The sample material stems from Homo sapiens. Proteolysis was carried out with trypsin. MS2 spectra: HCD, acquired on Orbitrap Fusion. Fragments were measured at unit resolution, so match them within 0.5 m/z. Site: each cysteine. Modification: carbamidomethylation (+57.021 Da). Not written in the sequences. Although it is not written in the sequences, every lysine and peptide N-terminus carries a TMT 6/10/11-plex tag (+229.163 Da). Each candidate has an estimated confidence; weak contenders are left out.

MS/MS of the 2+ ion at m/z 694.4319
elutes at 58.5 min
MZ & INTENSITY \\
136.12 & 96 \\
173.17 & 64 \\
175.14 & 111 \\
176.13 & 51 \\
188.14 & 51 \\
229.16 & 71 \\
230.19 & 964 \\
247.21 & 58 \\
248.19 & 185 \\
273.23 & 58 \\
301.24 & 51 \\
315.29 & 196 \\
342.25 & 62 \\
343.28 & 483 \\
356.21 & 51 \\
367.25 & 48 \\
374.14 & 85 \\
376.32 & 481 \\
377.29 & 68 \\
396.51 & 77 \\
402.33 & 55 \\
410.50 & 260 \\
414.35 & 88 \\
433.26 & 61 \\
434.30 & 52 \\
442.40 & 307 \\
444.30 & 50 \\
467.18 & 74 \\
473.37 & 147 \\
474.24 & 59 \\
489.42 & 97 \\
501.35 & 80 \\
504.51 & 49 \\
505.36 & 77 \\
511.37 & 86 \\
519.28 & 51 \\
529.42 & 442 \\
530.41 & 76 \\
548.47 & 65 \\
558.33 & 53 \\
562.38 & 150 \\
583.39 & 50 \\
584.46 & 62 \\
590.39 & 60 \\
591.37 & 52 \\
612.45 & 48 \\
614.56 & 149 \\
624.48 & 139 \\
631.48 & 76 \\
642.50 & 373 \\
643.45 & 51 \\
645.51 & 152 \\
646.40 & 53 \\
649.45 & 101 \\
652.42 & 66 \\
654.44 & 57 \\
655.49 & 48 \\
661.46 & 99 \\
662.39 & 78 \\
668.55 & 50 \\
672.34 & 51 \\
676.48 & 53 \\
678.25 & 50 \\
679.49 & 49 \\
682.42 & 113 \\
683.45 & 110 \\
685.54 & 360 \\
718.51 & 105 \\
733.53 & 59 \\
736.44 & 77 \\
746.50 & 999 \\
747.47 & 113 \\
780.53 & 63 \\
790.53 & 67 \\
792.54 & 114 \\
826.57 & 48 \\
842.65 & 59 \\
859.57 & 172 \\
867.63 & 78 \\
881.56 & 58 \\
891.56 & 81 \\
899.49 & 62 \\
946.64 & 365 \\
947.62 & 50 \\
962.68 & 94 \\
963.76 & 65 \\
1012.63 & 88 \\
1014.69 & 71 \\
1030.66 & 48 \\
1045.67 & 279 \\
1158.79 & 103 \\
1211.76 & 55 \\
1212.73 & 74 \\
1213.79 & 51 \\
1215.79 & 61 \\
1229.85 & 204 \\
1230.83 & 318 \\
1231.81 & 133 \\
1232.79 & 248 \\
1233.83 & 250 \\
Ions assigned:
* 376.32 = y1
* 505.36 = y2
* 562.38 = y3
* 649.45 = y4
* 746.50 = y5
* 859.57 = y6
* 946.64 = y7
* 1045.67 = y8
* 343.28 = b1
* 442.40 = b2
* 529.42 = b3
* 642.50 = b4
* 826.57 = b6
* 1012.63 = b8
* 631.48 = y4-H2O
* 511.37 = b3-H2O
* 624.48 = b4-H2O
* 315.29 = a1
* 414.35 = a2
* 501.35 = a3
* 685.54 = precursor-H2O++
* 377.29 = y1 isotope
* 530.41 = b3 isotope
* 643.45 = b4 isotope
* 747.47 = y5 isotope
* 947.62 = y7 isotope
Putative peptide: LVSLPSGEK
Reliability: high, 99%
Share of listed intensity explained: 44%
Organism: Homo sapiens
Neutral mass: 1386.849 Da
Termini: one end was not made by the enzyme
Order not fixed by the main ion series: none